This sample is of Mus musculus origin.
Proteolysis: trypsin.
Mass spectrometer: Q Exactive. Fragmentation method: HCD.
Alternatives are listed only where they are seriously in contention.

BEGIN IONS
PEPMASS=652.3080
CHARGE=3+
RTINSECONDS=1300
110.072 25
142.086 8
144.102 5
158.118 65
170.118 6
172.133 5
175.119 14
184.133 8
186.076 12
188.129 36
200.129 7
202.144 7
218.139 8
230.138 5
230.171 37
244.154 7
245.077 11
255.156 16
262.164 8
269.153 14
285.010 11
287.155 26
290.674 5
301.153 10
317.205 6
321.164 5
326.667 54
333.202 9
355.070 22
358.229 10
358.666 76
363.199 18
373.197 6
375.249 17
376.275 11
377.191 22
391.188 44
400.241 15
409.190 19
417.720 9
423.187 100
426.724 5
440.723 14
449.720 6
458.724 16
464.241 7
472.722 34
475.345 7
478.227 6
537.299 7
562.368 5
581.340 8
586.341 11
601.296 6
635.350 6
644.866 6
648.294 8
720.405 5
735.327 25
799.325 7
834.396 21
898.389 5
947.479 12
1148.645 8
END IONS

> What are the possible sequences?
[TMT6plex]-SM[Oxidation]HDEVLVSSM[Oxidation]DTSR
P(correct): 99%

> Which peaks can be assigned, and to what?
* 110.072 = imm(H)
* 175.119 = y1
* 230.171 = tag ion
* 301.153 = b3^2+
* 317.205 = b1
* 358.666 = b4^2+
* 363.199 = y3
* 400.241 = b2-64
* 423.187 = b5^2+
* 464.241 = b2
* 472.722 = b6^2+
* 478.227 = y4
* 537.299 = b3-64
* 601.296 = b3
* 648.294 = y6-64
* 735.327 = y7-64
* 799.325 = y7
* 834.396 = y8-64
* 898.389 = y8
* 947.479 = y9-64

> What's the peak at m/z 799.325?
m/z 799.325 is y7: the last 7 residues (SSMDTSR), charge 1+.

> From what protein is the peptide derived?
A-kinase anchor protein 9 (Akap9, Q70FJ1), residues 1526 to 1540.